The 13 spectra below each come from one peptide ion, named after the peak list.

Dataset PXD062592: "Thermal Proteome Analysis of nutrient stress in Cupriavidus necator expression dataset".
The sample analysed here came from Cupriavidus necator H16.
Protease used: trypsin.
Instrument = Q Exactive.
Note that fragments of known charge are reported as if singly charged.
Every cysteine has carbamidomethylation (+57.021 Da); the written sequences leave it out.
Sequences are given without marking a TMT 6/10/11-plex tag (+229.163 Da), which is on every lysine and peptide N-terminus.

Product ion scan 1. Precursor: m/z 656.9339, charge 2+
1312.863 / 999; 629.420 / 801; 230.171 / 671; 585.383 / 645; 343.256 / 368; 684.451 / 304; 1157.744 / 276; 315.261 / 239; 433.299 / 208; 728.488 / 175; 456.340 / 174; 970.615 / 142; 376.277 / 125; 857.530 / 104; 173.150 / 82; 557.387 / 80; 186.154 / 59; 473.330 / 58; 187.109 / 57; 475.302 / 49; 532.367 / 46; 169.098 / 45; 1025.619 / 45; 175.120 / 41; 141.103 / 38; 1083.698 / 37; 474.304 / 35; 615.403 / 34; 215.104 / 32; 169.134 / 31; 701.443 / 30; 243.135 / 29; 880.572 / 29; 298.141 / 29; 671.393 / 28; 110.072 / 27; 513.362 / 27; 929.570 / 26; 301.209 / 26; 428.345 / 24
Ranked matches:
* ILEVPVGK, 99%
Modifications: only the fixed ones
Elemental formula: C56[13C]8H111N11[15N]2O15
Explained intensity: 82%
Measured neutral mass: 1311.853 Da
Ions assigned: y1 (376.277) | y2 (433.299) | y3 (532.367) | y4 (629.420) | y5 (728.488) | y6 (857.530) | y7 (970.615) | b1 (343.256) | b2 (456.340) | b3 (585.383) | b4 (684.451) | b6 (880.572) | a1 (315.261) | a2 (428.345) | a3 (557.387) | prec (1312.863) | int. LE (243.135) | intact tag (230.171)

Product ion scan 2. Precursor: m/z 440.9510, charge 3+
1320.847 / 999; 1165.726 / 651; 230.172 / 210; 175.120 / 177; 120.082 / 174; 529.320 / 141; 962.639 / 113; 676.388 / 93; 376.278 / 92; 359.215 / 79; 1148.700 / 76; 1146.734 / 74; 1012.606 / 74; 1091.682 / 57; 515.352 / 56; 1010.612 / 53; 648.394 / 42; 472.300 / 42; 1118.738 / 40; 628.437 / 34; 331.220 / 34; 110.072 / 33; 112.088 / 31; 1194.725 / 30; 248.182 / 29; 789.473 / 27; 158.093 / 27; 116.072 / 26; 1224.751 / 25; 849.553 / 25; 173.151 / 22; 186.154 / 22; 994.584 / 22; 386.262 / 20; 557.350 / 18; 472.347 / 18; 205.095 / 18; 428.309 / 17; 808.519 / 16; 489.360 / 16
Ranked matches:
* ELGFLKR, 99%
Modifications: only the fixed ones
Elemental formula: C56[13C]8H107N13[15N]2O14
Explained intensity: 64%
Measured neutral mass: 1319.831 Da
Ions assigned: y1 (175.120) | y5 (849.553) | y6 (962.639) | b1 (359.215) | b2 (472.300) | b3 (529.320) | b4 (676.388) | b5 (789.473) | b6 (1146.734) | y1-NH3 (158.093) | y2-NH3 (515.352) | y3-NH3 (628.437) | a1 (331.220) | a4 (648.394) | a6 (1118.738) | prec (1320.847) | imm(R-NH3) (112.088) | imm(F) (120.082) | intact tag (230.172)

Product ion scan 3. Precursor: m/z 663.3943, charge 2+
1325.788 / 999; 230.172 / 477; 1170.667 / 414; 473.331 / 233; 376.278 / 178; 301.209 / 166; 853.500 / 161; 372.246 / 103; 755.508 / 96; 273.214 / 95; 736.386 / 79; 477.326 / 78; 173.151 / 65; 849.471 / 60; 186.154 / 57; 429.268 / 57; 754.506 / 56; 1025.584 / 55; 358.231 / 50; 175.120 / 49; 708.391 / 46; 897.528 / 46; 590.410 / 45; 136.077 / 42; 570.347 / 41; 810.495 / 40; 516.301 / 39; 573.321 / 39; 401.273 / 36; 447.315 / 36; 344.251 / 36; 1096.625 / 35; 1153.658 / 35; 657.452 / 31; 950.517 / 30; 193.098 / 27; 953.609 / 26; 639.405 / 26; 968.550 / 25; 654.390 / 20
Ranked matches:
* AGASGYLTK, 99%
Modifications: only the fixed ones
Elemental formula: C54[13C]8H102N12[15N]2O17
Explained intensity: 63%
Measured neutral mass: 1324.774 Da
Ions assigned: y1 (376.278) | y2 (477.326) | y3 (590.410) | y5 (810.495) | y6 (897.528) | y8 (1025.584) | b1 (301.209) | b2 (358.231) | b3 (429.268) | b4 (516.301) | b5 (573.321) | b6 (736.386) | b7 (849.471) | b8 (950.517) | a1 (273.214) | a3 (401.273) | a6 (708.391) | prec-H2O^2 (654.390) | prec (1325.788) | imm(Y) (136.077) | intact tag (230.172)

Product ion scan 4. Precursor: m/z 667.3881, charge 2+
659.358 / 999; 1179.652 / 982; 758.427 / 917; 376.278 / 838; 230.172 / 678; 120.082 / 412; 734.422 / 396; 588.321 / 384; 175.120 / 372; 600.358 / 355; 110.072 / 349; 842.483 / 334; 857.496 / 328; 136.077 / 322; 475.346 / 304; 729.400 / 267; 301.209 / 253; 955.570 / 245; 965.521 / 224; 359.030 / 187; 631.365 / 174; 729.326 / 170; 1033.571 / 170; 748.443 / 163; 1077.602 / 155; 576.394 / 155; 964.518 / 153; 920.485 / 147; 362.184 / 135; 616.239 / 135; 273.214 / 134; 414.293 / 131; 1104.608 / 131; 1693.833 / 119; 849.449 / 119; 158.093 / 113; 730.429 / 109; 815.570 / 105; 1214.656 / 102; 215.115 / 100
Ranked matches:
* ALADELLFGR, 99%
Modifications: only the fixed ones
Elemental formula: C58[13C]4H101N14[15N]O17
Explained intensity: 37%
Measured neutral mass: 1332.762 Da
Ions assigned: y1 (175.120) | y6 (734.422) | y7 (849.449) | y8 (920.485) | y9 (1033.571) | b1 (301.209) | b2 (414.293) | b4 (600.358) | b5 (729.400) | b6 (842.483) | b7 (955.570) | y1-NH3 (158.093) | y2-NH3 (215.115) | y3-NH3 (362.184) | a1 (273.214) | imm(F) (120.082) | intact tag (230.172)

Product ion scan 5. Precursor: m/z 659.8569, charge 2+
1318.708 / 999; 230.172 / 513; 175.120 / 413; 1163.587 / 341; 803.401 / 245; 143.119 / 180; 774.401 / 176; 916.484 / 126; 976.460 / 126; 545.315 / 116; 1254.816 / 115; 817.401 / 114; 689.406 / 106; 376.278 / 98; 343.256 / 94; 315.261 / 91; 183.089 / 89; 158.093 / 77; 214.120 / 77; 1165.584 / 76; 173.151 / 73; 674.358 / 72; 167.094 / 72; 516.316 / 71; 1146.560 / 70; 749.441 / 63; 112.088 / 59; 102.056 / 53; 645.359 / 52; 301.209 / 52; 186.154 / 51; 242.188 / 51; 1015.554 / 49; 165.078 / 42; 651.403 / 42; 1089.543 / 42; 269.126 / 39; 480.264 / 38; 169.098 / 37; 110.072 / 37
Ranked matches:
* ISDEEIVER, 99%
Modifications: only the fixed ones
Elemental formula: C53[13C]4H96N13[15N]O21
Explained intensity: 64%
Measured neutral mass: 1317.699 Da
Ions assigned: y1 (175.120) | y4 (516.316) | y5 (645.359) | y6 (774.401) | y8 (976.460) | b1 (343.256) | b3 (545.315) | b4 (674.358) | b5 (803.401) | b6 (916.484) | b7 (1015.554) | y1-NH3 (158.093) | a1 (315.261) | prec (1318.708) | imm(E) (102.056) | imm(R-NH3) (112.088) | intact tag (230.172)

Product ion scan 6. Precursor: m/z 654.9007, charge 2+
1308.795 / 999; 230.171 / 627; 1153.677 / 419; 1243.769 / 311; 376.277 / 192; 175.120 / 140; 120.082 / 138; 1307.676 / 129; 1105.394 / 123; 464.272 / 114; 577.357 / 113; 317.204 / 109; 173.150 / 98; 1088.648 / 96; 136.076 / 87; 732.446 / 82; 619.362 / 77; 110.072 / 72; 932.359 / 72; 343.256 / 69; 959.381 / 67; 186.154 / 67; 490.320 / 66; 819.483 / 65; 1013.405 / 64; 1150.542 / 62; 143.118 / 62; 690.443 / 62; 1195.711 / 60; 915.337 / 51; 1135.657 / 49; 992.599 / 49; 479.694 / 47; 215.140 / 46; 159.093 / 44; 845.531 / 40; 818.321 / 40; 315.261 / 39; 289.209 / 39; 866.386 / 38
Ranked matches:
* SFLLENK, 99%
Modifications: only the fixed ones
Elemental formula: C55[13C]8H103N11[15N]2O16
Explained intensity: 54%
Measured neutral mass: 1307.787 Da
Ions assigned: y1 (376.277) | y2 (490.320) | y3 (619.362) | y4 (732.446) | y5 (845.531) | y6 (992.599) | b1 (317.204) | b2 (464.272) | b3 (577.357) | b4 (690.443) | b5 (819.483) | a1 (289.209) | prec (1308.795) | imm(F) (120.082) | intact tag (230.171)

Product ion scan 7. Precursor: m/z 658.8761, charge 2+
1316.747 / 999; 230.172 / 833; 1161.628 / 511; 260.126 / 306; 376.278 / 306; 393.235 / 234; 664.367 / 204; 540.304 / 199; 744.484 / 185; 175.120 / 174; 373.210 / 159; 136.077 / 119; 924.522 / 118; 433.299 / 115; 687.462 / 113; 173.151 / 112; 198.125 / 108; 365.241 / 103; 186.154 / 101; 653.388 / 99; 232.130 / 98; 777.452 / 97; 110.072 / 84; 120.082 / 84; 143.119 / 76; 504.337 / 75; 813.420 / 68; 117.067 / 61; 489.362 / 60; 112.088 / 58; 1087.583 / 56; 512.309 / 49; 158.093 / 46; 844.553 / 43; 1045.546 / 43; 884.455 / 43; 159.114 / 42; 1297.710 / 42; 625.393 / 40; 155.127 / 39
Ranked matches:
* YFICAGK, 99%
Modifications: only the fixed ones
Elemental formula: C56[13C]8H99N11[15N]2O14S
Explained intensity: 60%
Measured neutral mass: 1315.738 Da
Ions assigned: y1 (376.278) | y2 (433.299) | y3 (504.337) | y4 (664.367) | y5 (777.452) | y6 (924.522) | b1 (393.235) | b2 (540.304) | b3 (653.388) | b4 (813.420) | b5 (884.455) | a1 (365.241) | a2 (512.309) | a3 (625.393) | prec (1316.747) | imm(F) (120.082) | imm(Y) (136.077) | intact tag (230.172)

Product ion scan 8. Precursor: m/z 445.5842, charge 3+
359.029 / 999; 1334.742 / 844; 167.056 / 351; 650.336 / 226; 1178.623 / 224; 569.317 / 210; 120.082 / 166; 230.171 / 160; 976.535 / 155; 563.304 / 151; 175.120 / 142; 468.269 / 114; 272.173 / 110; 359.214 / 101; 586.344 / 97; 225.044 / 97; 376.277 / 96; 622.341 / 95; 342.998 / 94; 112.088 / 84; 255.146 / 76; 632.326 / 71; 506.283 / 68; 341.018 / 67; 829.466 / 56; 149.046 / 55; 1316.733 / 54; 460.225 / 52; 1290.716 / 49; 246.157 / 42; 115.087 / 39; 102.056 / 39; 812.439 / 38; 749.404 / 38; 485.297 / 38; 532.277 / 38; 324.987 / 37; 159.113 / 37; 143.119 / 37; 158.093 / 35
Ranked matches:
* EFGSVTGRPR, 99%
Modifications: only the fixed ones
Elemental formula: C55[13C]4H96N17[15N]O17
Explained intensity: 57%
Measured neutral mass: 1333.731 Da
Ions assigned: y1 (175.120) | y2 (272.173) | y4 (485.297) | y5 (586.344) | y8 (829.466) | y9 (976.535) | b1 (359.214) | b2 (506.283) | b3 (563.304) | b4 (650.336) | b5 (749.404) | y1-NH3 (158.093) | y2-NH3 (255.146) | y4-NH3 (468.269) | y5-NH3 (569.317) | y8-NH3 (812.439) | b4-H2O (632.326) | a4 (622.341) | prec (1334.742) | imm(E) (102.056) | imm(R-NH3) (112.088) | imm(F) (120.082) | intact tag (230.171)

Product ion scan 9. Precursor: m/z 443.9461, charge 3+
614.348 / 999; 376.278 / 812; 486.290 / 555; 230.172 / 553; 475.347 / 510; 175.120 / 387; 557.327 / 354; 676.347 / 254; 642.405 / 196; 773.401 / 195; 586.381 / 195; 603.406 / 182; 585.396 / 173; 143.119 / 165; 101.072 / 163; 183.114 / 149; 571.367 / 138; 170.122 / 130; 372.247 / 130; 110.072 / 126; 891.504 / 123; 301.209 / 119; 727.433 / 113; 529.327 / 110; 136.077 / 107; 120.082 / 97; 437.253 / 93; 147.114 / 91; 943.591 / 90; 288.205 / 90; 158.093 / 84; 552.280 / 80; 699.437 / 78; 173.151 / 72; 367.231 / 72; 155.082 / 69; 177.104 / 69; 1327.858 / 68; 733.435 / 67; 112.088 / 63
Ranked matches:
* AANAGLQVK, 99%
Modifications: only the fixed ones
Elemental formula: C53[13C]8H106N14[15N]2O16
Explained intensity: 61%
Measured neutral mass: 1328.816 Da
Ions assigned: y1 (376.278) | y2 (475.347) | y3 (603.406) | b1 (301.209) | b2 (372.247) | b3 (486.290) | b4 (557.327) | b5 (614.348) | b6 (727.433) | y3-H2O (585.396) | y3-NH3 (586.381) | a6 (699.437) | imm(Q) (101.072) | intact tag (230.172)

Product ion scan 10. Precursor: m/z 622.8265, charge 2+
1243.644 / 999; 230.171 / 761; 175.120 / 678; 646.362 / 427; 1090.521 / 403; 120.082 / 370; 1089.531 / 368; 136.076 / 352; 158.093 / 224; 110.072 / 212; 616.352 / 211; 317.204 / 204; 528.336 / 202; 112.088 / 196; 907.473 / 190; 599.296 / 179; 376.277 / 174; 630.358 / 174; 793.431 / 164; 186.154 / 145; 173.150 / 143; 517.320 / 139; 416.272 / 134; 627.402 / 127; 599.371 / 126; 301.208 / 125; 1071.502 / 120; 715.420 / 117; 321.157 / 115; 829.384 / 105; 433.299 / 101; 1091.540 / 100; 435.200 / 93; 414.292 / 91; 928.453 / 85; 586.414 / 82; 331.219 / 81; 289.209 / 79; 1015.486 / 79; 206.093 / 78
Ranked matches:
* SVTEFNYR, 99%
Modifications: only the fixed ones
Elemental formula: C53[13C]4H86N13[15N]O17
Explained intensity: 51%
Measured neutral mass: 1243.638 Da
Ions assigned: y1 (175.120) | y4 (599.296) | y6 (829.384) | y7 (928.453) | b1 (317.204) | b2 (416.272) | b3 (517.320) | b4 (646.362) | b5 (793.431) | b6 (907.473) | y1-NH3 (158.093) | y2-NH3 (321.157) | y3-NH3 (435.200) | a1 (289.209) | imm(R-NH3) (112.088) | imm(F) (120.082) | imm(Y) (136.076) | intact tag (230.171)

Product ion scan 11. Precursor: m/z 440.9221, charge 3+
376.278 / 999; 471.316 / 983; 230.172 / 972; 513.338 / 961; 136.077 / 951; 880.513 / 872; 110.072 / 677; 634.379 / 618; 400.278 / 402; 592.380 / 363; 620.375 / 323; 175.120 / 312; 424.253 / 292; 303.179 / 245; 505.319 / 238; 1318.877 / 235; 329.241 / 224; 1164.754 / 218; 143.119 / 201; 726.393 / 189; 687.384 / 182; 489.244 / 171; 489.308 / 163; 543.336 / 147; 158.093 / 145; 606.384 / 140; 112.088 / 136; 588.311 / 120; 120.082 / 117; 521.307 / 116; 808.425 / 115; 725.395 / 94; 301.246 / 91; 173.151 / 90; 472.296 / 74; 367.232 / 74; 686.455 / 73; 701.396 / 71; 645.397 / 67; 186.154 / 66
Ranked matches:
* HGPVLVADAGR, 90%
Modifications: only the fixed ones
Elemental formula: C55[13C]4H98N17[15N]O16
Explained intensity: 32%
Measured neutral mass: 1319.744 Da
Ions assigned: y1 (175.120) | y3 (303.179) | y5 (489.244) | y6 (588.311) | y7 (701.396) | b1 (367.232) | b2 (424.253) | b3 (521.307) | b4 (620.375) | y1-NH3 (158.093) | a4 (592.380) | imm(H) (110.072) | imm(R-NH3) (112.088) | intact tag (230.172)

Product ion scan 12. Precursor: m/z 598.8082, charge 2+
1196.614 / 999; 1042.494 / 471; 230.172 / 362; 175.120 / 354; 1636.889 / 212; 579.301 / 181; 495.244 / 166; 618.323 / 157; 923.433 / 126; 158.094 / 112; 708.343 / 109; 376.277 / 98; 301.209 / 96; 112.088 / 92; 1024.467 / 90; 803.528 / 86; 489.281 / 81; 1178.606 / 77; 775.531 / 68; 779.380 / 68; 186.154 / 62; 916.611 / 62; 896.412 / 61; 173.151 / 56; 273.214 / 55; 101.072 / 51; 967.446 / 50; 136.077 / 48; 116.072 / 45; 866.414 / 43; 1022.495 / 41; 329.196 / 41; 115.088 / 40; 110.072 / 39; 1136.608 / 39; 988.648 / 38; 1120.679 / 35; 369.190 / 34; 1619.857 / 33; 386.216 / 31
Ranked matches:
* AYDEASGVR, 99%
Modifications: only the fixed ones
Elemental formula: C48[13C]4H82N13[15N]O18
Explained intensity: 61%
Measured neutral mass: 1195.602 Da
Ions assigned: y1 (175.120) | y5 (489.281) | y6 (618.323) | y8 (896.412) | b1 (301.209) | b3 (579.301) | b4 (708.343) | b5 (779.380) | b6 (866.414) | b7 (923.433) | b8 (1022.495) | y1-NH3 (158.094) | a1 (273.214) | prec (1196.614) | imm(R-NH3) (112.088) | imm(Y) (136.077) | intact tag (230.172)

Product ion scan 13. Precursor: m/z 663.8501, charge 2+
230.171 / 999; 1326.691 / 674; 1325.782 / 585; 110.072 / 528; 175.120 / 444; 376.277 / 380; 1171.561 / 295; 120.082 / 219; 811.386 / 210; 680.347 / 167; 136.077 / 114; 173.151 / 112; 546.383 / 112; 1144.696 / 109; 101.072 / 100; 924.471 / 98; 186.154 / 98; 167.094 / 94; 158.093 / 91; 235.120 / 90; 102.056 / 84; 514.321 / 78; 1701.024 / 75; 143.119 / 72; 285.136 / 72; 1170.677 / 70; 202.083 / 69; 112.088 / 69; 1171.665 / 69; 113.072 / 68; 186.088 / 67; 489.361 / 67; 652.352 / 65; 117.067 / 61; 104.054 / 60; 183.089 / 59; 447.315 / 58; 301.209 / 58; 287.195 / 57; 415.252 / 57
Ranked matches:
* GTYEMIVER, 99%
Modifications: only the fixed ones
Elemental formula: C55[13C]4H96N13[15N]O18S
Explained intensity: 46%
Measured neutral mass: 1325.686 Da
Ions assigned: y1 (175.120) | b1 (287.195) | b4 (680.347) | b5 (811.386) | b6 (924.471) | y1-NH3 (158.093) | a4 (652.352) | prec (1326.691) | imm(E) (102.056) | imm(M) (104.054) | imm(R-NH3) (112.088) | imm(Y) (136.077) | intact tag (230.171)